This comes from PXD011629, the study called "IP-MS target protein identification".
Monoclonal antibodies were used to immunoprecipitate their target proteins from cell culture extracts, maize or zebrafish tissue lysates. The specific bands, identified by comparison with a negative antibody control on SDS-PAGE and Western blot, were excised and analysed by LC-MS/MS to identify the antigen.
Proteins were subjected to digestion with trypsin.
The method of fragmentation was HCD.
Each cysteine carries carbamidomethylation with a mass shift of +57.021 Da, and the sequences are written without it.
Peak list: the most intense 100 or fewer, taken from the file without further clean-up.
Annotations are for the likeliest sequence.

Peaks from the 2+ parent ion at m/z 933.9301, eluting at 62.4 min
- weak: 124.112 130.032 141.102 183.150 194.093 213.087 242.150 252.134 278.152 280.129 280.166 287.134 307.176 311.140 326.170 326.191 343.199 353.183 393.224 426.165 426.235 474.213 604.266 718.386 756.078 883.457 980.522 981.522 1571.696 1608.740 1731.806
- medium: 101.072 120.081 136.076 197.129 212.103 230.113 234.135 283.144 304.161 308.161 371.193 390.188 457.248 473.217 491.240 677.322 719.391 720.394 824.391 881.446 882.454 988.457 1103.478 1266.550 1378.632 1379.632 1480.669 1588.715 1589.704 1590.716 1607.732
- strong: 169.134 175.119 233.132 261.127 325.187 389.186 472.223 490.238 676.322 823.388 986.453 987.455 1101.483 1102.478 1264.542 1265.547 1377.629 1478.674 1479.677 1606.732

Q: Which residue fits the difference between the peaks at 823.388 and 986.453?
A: Delta = 163.065; match: tyrosine (Y) (residue mass 163.063).

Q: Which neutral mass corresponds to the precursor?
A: Result 1865.846 Da; calc: (m/z − 1.00728) × 2.

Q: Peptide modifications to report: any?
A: Yes, it carries oxidation on M1.

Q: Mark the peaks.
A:
y(1) +R	175.12
y(2) +E	304.16
y(4) +WW	676.32
y(5) +F	823.39
y(6) +Y	986.45
y(7) +D	1101.48
y(8) +Y	1264.54
y(10) +TL	1478.67
y(11) +Q	1606.73
b(2) +M(+15.99)L	261.13
b(3) +Q	389.19
b(4) +T	490.24
b(10)	1377.63
y(2)-NH3	287.13
y(3)-NH3	473.22
y(11)-H2O	1588.72
y(11)-NH3	1589.70
b(2)-CH4SO	197.13
b(3)-CH4SO	325.19
b(4)-CH4SO	426.24
b(4)-H2O	472.22
a(2)	233.13
internal QT-H2O	212.10
internal QT	230.11
internal LQ	242.15
internal YF-CO	283.14
internal YF	311.14
internal LQT	343.20
internal DYF	426.17
immonium Q	101.07
immonium F	120.08
immonium Y	136.08
a(2) isotope	234.14
b(3)-CH4SO isotope	326.19
b(3) isotope	390.19
b(4) isotope	491.24
y(4) isotope	677.32
y(5) isotope	824.39
y(6) isotope	987.46
y(6) 2nd isotope	988.46
y(7) isotope	1102.48
y(7) 2nd isotope	1103.48
y(8) isotope	1265.55
y(8) 2nd isotope	1266.55
b(10) isotope	1378.63
b(10) 2nd isotope	1379.63
y(10) isotope	1479.68
y(10) 2nd isotope	1480.67
y(11)-NH3 isotope	1590.72
y(11) isotope	1607.73
y(11) 2nd isotope	1608.74

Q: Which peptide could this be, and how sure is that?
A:
1) M(+15.99)LQTLYDYFWWER (confidence 0.99)

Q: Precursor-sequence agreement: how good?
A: The expected m/z is 933.9296, making the error +0.5 ppm.

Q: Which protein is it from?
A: Ceramide synthase 2 (CERS2, Q96G23, Homo sapiens), residues 1 to 13.

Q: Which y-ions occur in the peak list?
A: y1, y2, y4, y5, y6, y7, y8, y10 and y11.

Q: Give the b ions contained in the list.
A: b2, b3, b4 and b10.